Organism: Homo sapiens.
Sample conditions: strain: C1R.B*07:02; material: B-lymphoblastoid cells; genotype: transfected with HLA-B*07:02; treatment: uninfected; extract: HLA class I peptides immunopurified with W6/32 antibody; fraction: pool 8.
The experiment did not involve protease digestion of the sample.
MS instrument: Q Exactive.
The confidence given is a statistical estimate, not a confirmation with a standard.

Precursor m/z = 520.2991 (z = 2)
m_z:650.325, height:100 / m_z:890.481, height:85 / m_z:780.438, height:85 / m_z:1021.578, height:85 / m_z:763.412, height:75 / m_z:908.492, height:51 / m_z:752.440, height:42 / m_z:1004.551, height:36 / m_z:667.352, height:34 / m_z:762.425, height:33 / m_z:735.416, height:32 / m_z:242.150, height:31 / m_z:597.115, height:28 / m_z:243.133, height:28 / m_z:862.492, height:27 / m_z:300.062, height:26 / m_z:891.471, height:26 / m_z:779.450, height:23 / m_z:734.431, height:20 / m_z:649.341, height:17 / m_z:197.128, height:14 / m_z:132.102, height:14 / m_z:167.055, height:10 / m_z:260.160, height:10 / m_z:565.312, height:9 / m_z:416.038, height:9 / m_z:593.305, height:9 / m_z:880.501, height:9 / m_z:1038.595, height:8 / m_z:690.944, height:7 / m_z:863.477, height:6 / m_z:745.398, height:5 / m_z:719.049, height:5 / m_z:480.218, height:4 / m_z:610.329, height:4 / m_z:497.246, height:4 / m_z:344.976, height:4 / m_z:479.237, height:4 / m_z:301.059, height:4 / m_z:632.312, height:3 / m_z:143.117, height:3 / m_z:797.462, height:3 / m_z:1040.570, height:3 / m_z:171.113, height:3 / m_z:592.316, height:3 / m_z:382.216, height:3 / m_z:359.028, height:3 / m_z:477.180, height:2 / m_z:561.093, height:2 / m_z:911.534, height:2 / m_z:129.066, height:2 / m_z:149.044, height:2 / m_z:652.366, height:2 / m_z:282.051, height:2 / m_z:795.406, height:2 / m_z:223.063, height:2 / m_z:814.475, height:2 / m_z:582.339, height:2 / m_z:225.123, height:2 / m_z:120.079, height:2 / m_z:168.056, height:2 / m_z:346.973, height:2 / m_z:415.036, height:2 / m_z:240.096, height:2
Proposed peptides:
1. QPRDIGLQI, secure
Elemental formula: C45H78N14O14; Monoisotopic mass: 1038.5822 Da; Mass error: +1.4 ppm; Bond coverage: 8 of 8; Observed mass: 1038.584 Da; Order taken from the database: none
Fragment ions:
| m/z | ion |
|---|---|
| 132.102 | y1 |
| 143.117 | int(IG-CO) |
| 171.113 | int(IG) |
| 242.150 | y2-H2O |
| 243.133 | y2-NH3 |
| 260.160 | y2 |
| 382.216 | b3 |
| 479.237 | b4-H2O |
| 480.218 | b4-NH3 |
| 497.246 | b4 |
| 582.339 | a5 |
| 592.316 | b5-H2O |
| 593.305 | b5-NH3 |
| 610.329 | b5 |
| 649.341 | b6-H2O |
| 650.325 | b6-NH3 |
| 667.352 | b6 |
| 752.440 | a7 |
| 762.425 | b7-H2O |
| 763.412 | b7-NH3 |
| 780.438 | b7 |
| 814.475 | y7 |
| 880.501 | a8 |
| 890.481 | b8-H2O |
| 891.471 | b8-NH3 |
| 908.492 | b8 |
| 911.534 | y8 |